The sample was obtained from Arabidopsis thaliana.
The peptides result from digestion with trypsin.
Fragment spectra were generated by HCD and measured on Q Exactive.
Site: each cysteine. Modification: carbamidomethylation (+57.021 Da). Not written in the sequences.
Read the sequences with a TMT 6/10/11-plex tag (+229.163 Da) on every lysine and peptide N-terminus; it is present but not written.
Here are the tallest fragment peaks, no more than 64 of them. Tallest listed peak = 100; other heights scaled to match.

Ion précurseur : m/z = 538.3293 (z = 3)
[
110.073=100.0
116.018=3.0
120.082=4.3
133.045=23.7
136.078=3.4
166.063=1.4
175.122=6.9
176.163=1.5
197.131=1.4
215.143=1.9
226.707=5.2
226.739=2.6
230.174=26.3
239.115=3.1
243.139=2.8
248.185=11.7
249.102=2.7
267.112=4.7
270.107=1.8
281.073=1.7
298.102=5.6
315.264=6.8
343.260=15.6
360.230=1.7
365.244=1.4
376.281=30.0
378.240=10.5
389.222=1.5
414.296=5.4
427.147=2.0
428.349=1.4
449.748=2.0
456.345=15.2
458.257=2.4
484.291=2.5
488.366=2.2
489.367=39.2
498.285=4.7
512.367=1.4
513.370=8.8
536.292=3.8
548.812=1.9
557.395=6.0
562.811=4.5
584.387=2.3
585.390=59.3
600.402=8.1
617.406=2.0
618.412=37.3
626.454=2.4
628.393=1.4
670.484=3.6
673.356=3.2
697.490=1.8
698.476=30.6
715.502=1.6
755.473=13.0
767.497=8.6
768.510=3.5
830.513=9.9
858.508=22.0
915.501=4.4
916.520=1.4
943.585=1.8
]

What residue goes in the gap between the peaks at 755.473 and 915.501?
Spacing 160.028 -> cysteine (C) with carbamidomethylation, residue mass 160.031.

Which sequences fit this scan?
IIEICHELK
Match probability: 99%

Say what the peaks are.
  110.073 H immonium
  585.390 b3
  489.367 y2
  618.412 y3
  698.476 b4
  376.281 y1
  230.174 intact tag
  133.045 C(cam) immonium
  858.508 b5
  343.260 b1
  456.345 b2
  755.473 y4
  378.240 y4²⁺
  830.513 a5
  600.402 y3-H2O
  315.264 a1
  557.395 a3
  298.102 int CH
  267.112 int HE
  498.285 b6²⁺
  562.811 b7²⁺
  915.501 y5
  670.484 a4
  239.115 int HE-CO
  243.139 int IE
  249.102 int HE-H2O
  458.257 y5²⁺
  427.147 int CHE
  449.748 y5-NH3²⁺
  215.143 int IE-CO
  270.107 int CH-CO
  428.349 a2
  916.520 y5 M+1
Another precursor seems to contribute: LAVITTDHFVDR, charge 3, m/z 539.31; its peaks: y1 175.122, y3 389.222, b2 414.296, b3 513.370, y4 536.292, b4 626.454, y5 673.356, b7 943.585